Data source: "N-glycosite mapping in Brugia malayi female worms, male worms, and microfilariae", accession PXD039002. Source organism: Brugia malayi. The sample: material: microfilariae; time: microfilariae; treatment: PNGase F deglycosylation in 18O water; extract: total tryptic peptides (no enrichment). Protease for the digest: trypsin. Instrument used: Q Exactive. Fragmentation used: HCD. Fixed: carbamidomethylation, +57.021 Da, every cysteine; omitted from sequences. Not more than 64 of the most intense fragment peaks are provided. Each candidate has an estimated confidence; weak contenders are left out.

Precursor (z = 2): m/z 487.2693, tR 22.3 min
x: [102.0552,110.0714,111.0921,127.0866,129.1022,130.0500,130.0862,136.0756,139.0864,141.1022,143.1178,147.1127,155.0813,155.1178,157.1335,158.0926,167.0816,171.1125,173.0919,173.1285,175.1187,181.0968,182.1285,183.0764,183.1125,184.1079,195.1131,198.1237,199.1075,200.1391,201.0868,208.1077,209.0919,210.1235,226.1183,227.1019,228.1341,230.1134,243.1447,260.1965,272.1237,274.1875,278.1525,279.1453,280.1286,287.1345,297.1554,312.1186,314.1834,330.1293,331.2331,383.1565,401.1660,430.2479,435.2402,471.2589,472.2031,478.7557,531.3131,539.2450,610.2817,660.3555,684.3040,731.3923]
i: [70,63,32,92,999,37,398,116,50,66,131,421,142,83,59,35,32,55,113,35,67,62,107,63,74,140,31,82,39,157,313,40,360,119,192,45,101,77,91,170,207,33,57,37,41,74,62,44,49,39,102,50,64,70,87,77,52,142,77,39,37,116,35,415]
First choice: NKAEAEALK, 99%
Molecular formula: C41H72N12O15 | Monoisotopic mass: 972.5240 Da | Explained intensity: 51% | Backbone bonds with an ion: 7 of 8 | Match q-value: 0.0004 | Protein's organism: Brugia malayi
Annotated peaks: imm. E at 102.0552; y1-H2O at 129.1022; y1-NH3 at 130.0862; y1 at 147.1127; b2-NH3 at 226.1183; b2 at 243.1447; y2 at 260.1965; internal-AEA at 272.1237; b3-NH3 at 297.1554; internal-EAE-H2O at 312.1186; b3 at 314.1834; internal-EAE at 330.1293; y3 at 331.2331; internal-AEAE at 401.1660; y8++ at 430.2479; prec-NH3++ at 478.7557; y5 at 531.3131; y6 at 660.3555; y7 at 731.3923